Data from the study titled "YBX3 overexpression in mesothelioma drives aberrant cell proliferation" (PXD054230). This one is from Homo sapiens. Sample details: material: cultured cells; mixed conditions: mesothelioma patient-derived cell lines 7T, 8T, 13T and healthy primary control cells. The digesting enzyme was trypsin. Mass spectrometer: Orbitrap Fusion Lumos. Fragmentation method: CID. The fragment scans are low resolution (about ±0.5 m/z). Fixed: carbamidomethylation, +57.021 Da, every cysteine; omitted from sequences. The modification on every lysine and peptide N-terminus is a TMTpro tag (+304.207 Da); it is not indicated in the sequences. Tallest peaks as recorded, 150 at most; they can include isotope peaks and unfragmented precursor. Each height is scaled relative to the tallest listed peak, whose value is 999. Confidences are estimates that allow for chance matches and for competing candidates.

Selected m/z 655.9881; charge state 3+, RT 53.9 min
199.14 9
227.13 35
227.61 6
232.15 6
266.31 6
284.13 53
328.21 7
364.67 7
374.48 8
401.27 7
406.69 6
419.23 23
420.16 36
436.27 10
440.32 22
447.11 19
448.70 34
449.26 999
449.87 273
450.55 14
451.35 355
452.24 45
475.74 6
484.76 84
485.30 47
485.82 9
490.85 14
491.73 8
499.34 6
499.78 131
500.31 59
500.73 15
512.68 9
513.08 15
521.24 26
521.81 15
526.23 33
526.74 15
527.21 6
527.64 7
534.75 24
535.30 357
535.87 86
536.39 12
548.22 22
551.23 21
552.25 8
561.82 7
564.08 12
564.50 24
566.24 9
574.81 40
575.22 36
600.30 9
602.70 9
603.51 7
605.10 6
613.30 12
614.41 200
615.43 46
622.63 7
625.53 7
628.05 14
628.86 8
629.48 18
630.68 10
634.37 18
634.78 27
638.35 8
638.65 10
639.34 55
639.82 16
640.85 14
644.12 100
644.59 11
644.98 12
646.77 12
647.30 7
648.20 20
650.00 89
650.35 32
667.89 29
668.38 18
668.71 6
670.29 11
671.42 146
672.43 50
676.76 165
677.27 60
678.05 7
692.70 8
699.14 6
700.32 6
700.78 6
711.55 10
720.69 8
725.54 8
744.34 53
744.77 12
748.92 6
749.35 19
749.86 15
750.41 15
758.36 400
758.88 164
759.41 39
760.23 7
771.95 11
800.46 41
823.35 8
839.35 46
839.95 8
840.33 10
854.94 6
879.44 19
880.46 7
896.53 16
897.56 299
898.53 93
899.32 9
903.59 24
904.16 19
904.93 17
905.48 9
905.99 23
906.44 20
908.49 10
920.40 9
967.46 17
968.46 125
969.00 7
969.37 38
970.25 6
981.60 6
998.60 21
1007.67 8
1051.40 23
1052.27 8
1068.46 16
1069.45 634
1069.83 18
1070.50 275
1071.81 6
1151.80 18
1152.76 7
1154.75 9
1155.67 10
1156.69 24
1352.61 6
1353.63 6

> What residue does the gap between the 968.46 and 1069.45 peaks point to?
A gap of 100.99 fits threonine (T), residue mass 101.05.

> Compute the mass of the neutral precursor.
1964.942 Da [(m/z − 1.00728) × 3].

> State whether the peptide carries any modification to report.
None.

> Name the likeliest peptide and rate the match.
- MDCQETPEGYK [confident]

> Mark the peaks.
449.26 [y5 2+], 1069.45 [b6], 758.36 [b10 2+], 535.30 [b6 2+], 451.35 [y1], 897.56 [y5], 614.41 [y2], 676.76 [b9 2+], 671.42 [y3], 499.78 [y6 2+], 968.46 [b5], 898.53 [y5 M+1], 650.00 [prec-H2O 3+], 484.76 [b5 2+], 639.34 [b8-H2O 2+], 672.43 [y3 M+1], 839.35 [b4], 615.43 [y2 M+1], 452.24 [y1 M+1], 800.46 [y4], 574.81 [b7-H2O 2+], 526.23 [b6-H2O 2+], 667.89 [b9-H2O 2+], 564.50 [y7 2+], 440.32 [y5-H2O 2+], 551.23 [b2], 998.60 [y6], 552.25 [b2 M+1]

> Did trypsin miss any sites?
The peptide contains none.

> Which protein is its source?
Filamin-B (FLNB, O75369), residues 2429 to 2439.

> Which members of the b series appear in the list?
b2, b4, b5, b6, b9 and b10.